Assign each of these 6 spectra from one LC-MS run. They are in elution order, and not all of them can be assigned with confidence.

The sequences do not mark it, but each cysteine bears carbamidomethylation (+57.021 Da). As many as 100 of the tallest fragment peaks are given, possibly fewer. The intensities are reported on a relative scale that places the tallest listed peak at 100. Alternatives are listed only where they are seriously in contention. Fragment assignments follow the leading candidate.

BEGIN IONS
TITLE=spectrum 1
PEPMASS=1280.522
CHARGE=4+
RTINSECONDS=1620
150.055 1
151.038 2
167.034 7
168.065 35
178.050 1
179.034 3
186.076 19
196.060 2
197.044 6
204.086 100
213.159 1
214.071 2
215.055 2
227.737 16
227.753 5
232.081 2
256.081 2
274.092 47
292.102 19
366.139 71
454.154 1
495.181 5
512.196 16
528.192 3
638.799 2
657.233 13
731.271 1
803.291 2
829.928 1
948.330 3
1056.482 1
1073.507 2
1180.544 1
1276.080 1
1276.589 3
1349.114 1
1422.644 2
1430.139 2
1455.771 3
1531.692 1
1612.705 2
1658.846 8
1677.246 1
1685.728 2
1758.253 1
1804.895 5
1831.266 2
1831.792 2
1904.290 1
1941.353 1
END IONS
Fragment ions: -
Sequences that fit: no confident match

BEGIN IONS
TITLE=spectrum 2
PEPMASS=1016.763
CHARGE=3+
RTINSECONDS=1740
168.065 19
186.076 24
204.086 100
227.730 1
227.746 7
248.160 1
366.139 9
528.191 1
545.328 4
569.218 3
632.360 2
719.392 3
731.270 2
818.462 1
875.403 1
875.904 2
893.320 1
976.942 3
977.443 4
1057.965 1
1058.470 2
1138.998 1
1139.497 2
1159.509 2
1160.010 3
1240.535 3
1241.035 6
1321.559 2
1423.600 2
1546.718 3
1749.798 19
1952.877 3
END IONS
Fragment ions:
248.160 → y2
545.328 → y5
632.360 → y6
719.392 → y7
818.462 → y8
168.065 → HexNAc-2H2O oxonium
186.076 → HexNAc-H2O oxonium
204.086 → HexNAc oxonium
366.139 → HexHexNAc oxonium
528.191 → Hex2HexNAc oxonium
875.403 → Y1++
976.942 → Y2++
1057.965 → Y3++
1138.998 → Y4++
1546.718 → Y0
1749.798 → Y1
1952.877 → Y2
875.904 → Y1++ M+1
977.443 → Y2++ M+1
1058.470 → Y3++ M+1
1139.497 → Y4++ M+1
Sequences that fit:
1. GN[Glycan:HexNAc5Hex3]YSCFVSSPSITK: 90%

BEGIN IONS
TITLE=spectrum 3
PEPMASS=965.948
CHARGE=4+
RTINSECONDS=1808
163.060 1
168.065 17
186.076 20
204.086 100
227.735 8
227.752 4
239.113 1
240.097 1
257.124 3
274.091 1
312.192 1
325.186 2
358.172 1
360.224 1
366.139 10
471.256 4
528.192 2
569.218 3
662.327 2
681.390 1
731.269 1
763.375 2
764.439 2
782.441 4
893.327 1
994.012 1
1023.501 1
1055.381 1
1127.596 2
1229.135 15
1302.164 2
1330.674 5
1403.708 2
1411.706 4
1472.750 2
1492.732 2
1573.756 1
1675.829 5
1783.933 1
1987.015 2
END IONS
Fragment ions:
662.327 → y5
763.375 → y6
1472.750 → y13
1783.933 → y16
471.256 → b4
681.390 → b6
782.441 → b7
325.186 → b3-H2O
168.065 → HexNAc-2H2O oxonium
186.076 → HexNAc-H2O oxonium
204.086 → HexNAc oxonium
366.139 → HexHexNAc oxonium
528.192 → Hex2HexNAc oxonium
1127.596 → Y0++
1229.135 → Y1++
1302.164 → Y1+Fuc++
1330.674 → Y2++
1403.708 → Y2+Fuc++
1411.706 → Y3++
1492.732 → Y4++
1573.756 → Y5++
257.124 → QQ internal
312.192 → PLT internal
358.172 → TQQ internal
Sequences that fit:
1. ITQQPLTPASQVN[Glycan:HexNAc4Hex4Fuc1]LTCQVQK: 90%

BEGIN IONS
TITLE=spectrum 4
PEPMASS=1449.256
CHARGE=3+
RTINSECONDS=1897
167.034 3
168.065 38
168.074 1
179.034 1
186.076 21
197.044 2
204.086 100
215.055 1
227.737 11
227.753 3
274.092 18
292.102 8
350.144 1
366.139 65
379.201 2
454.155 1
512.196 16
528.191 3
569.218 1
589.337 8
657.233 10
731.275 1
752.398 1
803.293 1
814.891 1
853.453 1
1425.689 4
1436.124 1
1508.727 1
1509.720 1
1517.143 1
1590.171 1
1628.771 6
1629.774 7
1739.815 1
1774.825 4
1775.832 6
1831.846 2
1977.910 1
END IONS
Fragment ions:
379.201 → y3
589.337 → y5
752.398 → y6
853.453 → y7
168.065 → HexNAc-2H2O oxonium
186.076 → HexNAc-H2O oxonium
204.086 → HexNAc oxonium
274.092 → NeuAc-H2O oxonium
292.102 → NeuAc oxonium
366.139 → HexHexNAc oxonium
512.196 → HexHexNAcFuc oxonium
528.191 → Hex2HexNAc oxonium
657.233 → HexHexNAcNeuAc oxonium
814.891 → Y1++
1425.689 → Y0
1628.771 → Y1
1774.825 → Y1+Fuc
1831.846 → Y2
1977.910 → Y2+Fuc
1629.774 → Y1 M+1
1775.832 → Y1+Fuc M+1
Sequences that fit:
1. N[Glycan:HexNAc6Hex6Fuc1NeuAc2]ESLETYPLTMK picked at isotope +1: 90%

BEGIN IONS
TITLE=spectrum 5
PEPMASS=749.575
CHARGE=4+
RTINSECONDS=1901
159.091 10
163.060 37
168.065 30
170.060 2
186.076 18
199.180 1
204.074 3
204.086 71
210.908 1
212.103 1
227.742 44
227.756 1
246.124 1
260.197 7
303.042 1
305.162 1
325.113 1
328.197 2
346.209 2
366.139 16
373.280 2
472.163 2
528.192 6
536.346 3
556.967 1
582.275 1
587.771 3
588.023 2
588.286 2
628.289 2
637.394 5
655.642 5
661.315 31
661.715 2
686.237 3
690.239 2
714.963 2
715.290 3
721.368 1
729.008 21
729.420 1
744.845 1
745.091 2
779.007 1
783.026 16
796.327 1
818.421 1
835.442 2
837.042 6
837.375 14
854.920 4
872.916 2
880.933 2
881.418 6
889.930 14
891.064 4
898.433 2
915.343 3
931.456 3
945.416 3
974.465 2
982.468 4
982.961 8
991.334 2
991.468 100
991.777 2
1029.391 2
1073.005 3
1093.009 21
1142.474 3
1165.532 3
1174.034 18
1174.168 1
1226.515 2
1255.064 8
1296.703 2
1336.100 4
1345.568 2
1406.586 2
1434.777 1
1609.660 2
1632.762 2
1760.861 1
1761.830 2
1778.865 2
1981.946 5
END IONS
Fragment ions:
260.197 → y2
373.280 → y3
536.346 → y4
637.394 → y5
686.237 → b5
915.343 → b7
1029.391 → b8
1142.474 → b9
1406.586 → b11
1632.762 → b13
246.124 → a2
168.065 → HexNAc-2H2O oxonium
186.076 → HexNAc-H2O oxonium
204.086 → HexNAc oxonium
366.139 → HexHexNAc oxonium
528.192 → Hex2HexNAc oxonium
661.315 → Y1+++
729.008 → Y2+++
783.026 → Y3+++
837.042 → Y4+++
889.930 → Y0++
891.064 → Y5+++
991.468 → Y1++
1093.009 → Y2++
1174.034 → Y3++
1255.064 → Y4++
1336.100 → Y5++
1778.865 → Y0
1981.946 → Y1
159.091 → imm(W)
837.375 → Y4+++ M+1
Sequences that fit:
1. WSCDHTQN[Glycan:HexNAc2Hex5]ITYLLK: 90%

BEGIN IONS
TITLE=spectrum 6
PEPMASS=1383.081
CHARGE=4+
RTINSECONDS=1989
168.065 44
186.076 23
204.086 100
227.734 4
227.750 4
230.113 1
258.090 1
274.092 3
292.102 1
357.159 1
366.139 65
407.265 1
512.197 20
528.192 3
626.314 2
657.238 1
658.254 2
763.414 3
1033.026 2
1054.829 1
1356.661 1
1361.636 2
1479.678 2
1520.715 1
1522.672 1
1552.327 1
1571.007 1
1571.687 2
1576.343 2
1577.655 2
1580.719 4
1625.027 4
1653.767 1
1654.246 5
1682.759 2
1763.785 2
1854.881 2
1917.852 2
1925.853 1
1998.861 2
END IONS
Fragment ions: -
Sequences that fit: unidentified

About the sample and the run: The digesting enzyme was trypsin. The technique used to fragment the peptides was HCD.